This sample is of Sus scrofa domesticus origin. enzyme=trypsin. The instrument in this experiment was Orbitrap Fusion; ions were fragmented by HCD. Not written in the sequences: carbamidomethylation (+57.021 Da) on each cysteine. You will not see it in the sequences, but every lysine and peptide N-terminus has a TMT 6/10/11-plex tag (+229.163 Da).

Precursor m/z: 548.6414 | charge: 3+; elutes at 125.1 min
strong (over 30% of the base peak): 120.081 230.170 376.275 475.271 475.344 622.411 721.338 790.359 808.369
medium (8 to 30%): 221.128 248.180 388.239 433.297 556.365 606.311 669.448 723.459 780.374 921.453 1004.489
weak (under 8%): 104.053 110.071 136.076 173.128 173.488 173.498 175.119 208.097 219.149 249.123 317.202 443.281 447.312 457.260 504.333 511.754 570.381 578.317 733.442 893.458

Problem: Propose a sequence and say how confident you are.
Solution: SASMDSLTFVK
Estimated confidence: firm

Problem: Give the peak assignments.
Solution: imm(M) at 104.053 | imm(F) at 120.081 | TF-CO internal at 221.128 | cleaved tag at 230.170 | TF internal at 249.123 | b1+ at 317.202 | y1+ at 376.275 | b2+ at 388.239 | b3-H2O+ at 457.260 | b3+ at 475.271 | y2+ at 475.344 | a4+ at 578.317 | b4+ at 606.311 | y3+ at 622.411 | b5+ at 721.338 | y4+ at 723.459 | a6+ at 780.374 | b6-H2O+ at 790.359 | b6+ at 808.369 | a7+ at 893.458 | b7+ at 921.453 | b8-H2O+ at 1004.489

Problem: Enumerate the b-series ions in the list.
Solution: b1, b2, b3, b4, b5, b6 and b7.